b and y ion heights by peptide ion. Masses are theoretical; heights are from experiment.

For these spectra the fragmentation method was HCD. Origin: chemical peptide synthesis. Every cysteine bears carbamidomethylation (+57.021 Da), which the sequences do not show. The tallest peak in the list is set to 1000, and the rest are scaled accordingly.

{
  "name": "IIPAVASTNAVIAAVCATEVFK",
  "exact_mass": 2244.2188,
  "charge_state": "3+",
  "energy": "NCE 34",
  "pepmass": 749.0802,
  "peaks": [[147.1128, 251, "y1"], [197.1284, 111, "y3²⁺"], [227.1754, 334, "b2"], [294.1812, 349, "y2"], [393.2496, 205, "y3"], [427.7075, 71, "y7²⁺"], [477.2417, 77, "y8²⁺"], [522.2922, 204, "y4"], [623.3399, 225, "y5"], [694.3770, 322, "y6"], [854.4077, 1000, "y7"], [938.5306, 149, "b10"], [953.4761, 510, "y8"], [1024.5132, 752, "y9"], [1037.5990, 134, "b11"], [1066.5746, 105, "y21²⁺"], [1095.5503, 810, "y10"], [1208.6344, 545, "y11"], [1307.7028, 147, "y12"]]
}

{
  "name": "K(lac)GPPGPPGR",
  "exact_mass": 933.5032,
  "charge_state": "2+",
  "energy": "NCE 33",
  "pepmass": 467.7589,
  "peaks": [[175.1190, 203, "y1"], [213.6266, 37, "y4²⁺"], [232.1404, 32, "y2"], [258.1448, 186, "b2"], [290.6637, 442, "y6²⁺"], [329.1932, 54, "y3"], [339.1901, 1000, "y7²⁺"], [355.1976, 193, "b3"], [426.2459, 131, "y4"], [452.2504, 9, "b4"], [483.2674, 241, "y5"], [509.2718, 20, "b5"], [580.3202, 793, "y6"], [606.3246, 8, "b6"], [677.3729, 426, "y7"], [734.3944, 384, "y8"]]
}

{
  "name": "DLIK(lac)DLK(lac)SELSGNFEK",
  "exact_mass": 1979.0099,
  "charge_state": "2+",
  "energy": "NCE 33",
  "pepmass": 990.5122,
  "peaks": [[147.1128, 103, "y1"], [229.1183, 791, "b2"], [276.1554, 127, "y2"], [342.2024, 287, "b3"], [423.2238, 189, "y3"], [537.2667, 158, "y4"], [542.3184, 230, "b4"], [594.2882, 417, "y5"], [657.3454, 258, "b5"], [681.3203, 696, "y6"], [770.4294, 90, "b6"], [794.4043, 341, "y7"], [923.4469, 271, "y8"], [970.5455, 43, "b7"], [1010.4789, 1000, "y9"], [1210.5950, 560, "y10"], [1323.6791, 321, "y11"], [1438.7061, 625, "y12"], [1638.8221, 253, "y13"]]
}

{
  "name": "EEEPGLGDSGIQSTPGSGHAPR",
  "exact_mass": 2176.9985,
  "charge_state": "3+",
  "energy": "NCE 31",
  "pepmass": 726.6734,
  "peaks": [[172.1080, 57, "y3²⁺"], [175.1190, 459, "y1"], [259.0925, 338, "b2"], [269.1483, 12, "y5²⁺"], [272.1717, 124, "y2"], [312.6642, 10, "y6²⁺"], [341.1750, 118, "y7²⁺"], [343.2088, 110, "y3"], [388.1351, 139, "b3"], [389.7014, 387, "y8²⁺"], [480.2677, 42, "y4"], [483.7412, 29, "y10²⁺"], [537.2892, 46, "y5"], [542.2093, 32, "b5"], [624.3212, 80, "y6"], [632.8233, 12, "y13²⁺"], [655.2933, 55, "b6"], [676.3393, 85, "y14²⁺"], [681.3427, 98, "y7"], [712.3148, 40, "b7"], [733.8528, 12, "y15²⁺"], [762.3635, 158, "y16²⁺"], [778.3954, 1000, "y8"], [818.9055, 35, "y17²⁺"], [847.4163, 131, "y18²⁺"], [879.4431, 214, "y9"], [895.9426, 741, "y19²⁺"], [914.3738, 9, "b9"], [918.4058, 9, "b19²⁺"], [960.4639, 27, "y20²⁺"], [966.4752, 338, "y10"], [971.3953, 47, "b10"], [1084.4794, 27, "b11"], [1094.5337, 151, "y11"], [1207.6178, 14, "y12"], [1264.6393, 21, "y13"], [1351.6713, 93, "y14"]]
}

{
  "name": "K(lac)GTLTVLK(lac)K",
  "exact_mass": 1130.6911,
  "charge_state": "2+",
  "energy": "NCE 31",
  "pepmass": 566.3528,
  "peaks": [[147.1128, 891, "y1"], [258.1448, 854, "b2"], [330.7182, 12, "y5²⁺"], [347.2289, 978, "y2"], [359.1925, 1000, "b3"], [437.7840, 13, "y7²⁺"], [460.3130, 603, "y3"], [559.3813, 378, "y4"], [573.3243, 51, "b5"], [660.4291, 763, "y5"], [672.3926, 96, "b6"], [773.5131, 377, "y6"], [785.4767, 128, "b7"], [874.5608, 383, "y7"], [931.5823, 514, "y8"], [985.5928, 38, "b8"]]
}

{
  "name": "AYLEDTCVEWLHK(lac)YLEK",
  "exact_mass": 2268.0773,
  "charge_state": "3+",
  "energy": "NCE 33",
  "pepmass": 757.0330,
  "peaks": [[147.1128, 310, "y1"], [235.1077, 1000, "b2"], [276.1554, 276, "y2"], [348.1918, 150, "b3"], [389.2395, 223, "y3"], [445.2425, 54, "y6²⁺"], [552.3028, 249, "y4"], [659.3455, 60, "y9²⁺"], [708.8797, 130, "y10²⁺"], [752.4189, 361, "y5"], [853.3397, 69, "b7"], [889.4778, 627, "y6"], [1002.5618, 384, "y7"], [1188.6411, 440, "y8"], [1317.6837, 571, "y9"], [1416.7522, 195, "y10"]]
}

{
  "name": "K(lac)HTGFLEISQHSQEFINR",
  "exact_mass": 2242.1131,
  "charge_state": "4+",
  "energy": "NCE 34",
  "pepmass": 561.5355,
  "peaks": [[175.1190, 408, "y1"], [289.1619, 210, "y2"], [322.1635, 39, "b5²⁺"], [338.1823, 511, "b2"], [402.2459, 262, "y3"], [439.2299, 105, "b3"], [496.2514, 196, "b4"], [515.7569, 553, "y8²⁺"], [549.3143, 316, "y4"], [579.7861, 62, "y9²⁺"], [607.3142, 134, "b10²⁺"], [623.3022, 607, "y10²⁺"], [643.3198, 1000, "b5"], [678.3569, 210, "y5"], [679.8442, 453, "y11²⁺"], [744.3655, 271, "y12²⁺"], [756.4039, 470, "b6"], [806.4155, 256, "y6"], [885.4465, 464, "b7"], [893.4476, 875, "y7"], [1030.5065, 467, "y8"], [1245.5970, 91, "y10"]]
}

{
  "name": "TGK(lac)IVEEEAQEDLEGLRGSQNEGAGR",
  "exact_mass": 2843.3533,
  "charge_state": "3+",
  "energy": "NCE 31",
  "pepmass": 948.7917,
  "peaks": [[159.0764, 95, "b2"], [175.1190, 325, "y1"], [232.1404, 24, "y2"], [359.1925, 1000, "b3"], [360.1990, 99, "y4"], [472.2766, 198, "b4"], [515.2586, 40, "b9²⁺"], [516.2525, 62, "y10²⁺"], [571.3450, 33, "b5"], [601.3052, 41, "y12²⁺"], [603.2845, 10, "y6"], [722.3686, 313, "y14²⁺"], [731.3431, 29, "y7"], [779.8820, 37, "y15²⁺"], [844.4033, 103, "y16²⁺"], [875.3966, 85, "y9"], [908.4326, 81, "y17²⁺"], [943.9512, 153, "y18²⁺"], [958.4728, 62, "b8"], [1008.4725, 193, "y19²⁺"], [1029.5099, 69, "b9"], [1072.9938, 448, "y20²⁺"], [1137.5151, 396, "y21²⁺"], [1157.5685, 11, "b10"], [1187.0493, 543, "y22²⁺"], [1243.5913, 151, "y23²⁺"], [1286.6111, 13, "b11"], [1307.1173, 37, "b24²⁺"], [1335.6281, 12, "b25²⁺"]]
}